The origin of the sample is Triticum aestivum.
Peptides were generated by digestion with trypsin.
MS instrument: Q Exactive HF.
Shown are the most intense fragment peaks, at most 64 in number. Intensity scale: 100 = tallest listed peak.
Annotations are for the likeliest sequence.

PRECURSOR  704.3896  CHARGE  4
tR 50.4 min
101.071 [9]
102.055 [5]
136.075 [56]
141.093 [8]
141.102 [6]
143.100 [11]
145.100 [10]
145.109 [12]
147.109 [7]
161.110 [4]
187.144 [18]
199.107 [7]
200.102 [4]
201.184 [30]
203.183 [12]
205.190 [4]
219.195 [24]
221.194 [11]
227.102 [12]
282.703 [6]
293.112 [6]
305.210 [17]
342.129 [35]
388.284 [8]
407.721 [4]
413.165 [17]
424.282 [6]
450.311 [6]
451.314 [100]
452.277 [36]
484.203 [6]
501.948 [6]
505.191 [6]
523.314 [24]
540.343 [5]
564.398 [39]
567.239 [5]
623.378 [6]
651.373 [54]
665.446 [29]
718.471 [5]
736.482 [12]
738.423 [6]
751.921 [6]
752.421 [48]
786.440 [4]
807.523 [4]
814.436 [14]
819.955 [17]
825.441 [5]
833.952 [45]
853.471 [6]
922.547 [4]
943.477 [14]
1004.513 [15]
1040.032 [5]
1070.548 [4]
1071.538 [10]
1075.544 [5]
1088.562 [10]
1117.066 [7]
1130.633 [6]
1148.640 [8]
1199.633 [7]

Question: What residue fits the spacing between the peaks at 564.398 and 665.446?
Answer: The peaks are 101.048 apart, matching threonine (T) with residue mass 101.048.

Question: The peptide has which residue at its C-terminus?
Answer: K, that is, lysine.

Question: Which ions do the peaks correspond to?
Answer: y(1) +K(itraq8) (451.314) | y(2) +L (564.398) | y(2)(2+) (282.703) | y(3) +T (665.446) | y(4) +A (736.482) | y(5) +A (807.523) | y(6) +D (922.547) | y(8) +PE (1148.640) | b(1) +(itraq8)-F (452.277) | b(2) +A (523.314) | b(3) +Q (651.373) | b(4) +Y (814.436) | b(5) +E (943.477) | b(6) +Q (1071.538) | b(7)(2+) +K(itraq8) (752.421) | b(8)(2+) +Y (833.952) | b(11)(2+) +PED (1004.513) | b(12)(2+) +A (1040.032) | b(13)(2+) +A (1075.544) | y(4)-18 (718.471) | y(8)-18 (1130.633) | b(8)-17(2+) (825.441) | b(14)-18(2+) (1117.066) | a(1) (424.282) | a(3) (623.378) | a(4) (786.440) | PE-28 internal (199.107) | AQ internal (200.102) | PE internal (227.102) | YE internal (293.112) | PED internal (342.129) | PEDA internal (413.165) | PEDAA internal (484.203) | YPED internal (505.191) | YEQK(itraq8) internal (853.471) | imm Q (101.071) | imm E (102.055) | imm Y (136.075) | tag ion (305.210)

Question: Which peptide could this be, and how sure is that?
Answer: (itraq8)-FAQYEQK(itraq8)YPEDAATLK(itraq8)
ID confidence: 0.99
Close rivals: none in contention

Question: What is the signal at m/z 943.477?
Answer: m/z 943.477: b(5), the first 5 residues (FAQYE), charge 1+.

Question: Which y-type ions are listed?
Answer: y1, y2, y3, y4, y5, y6 and y8.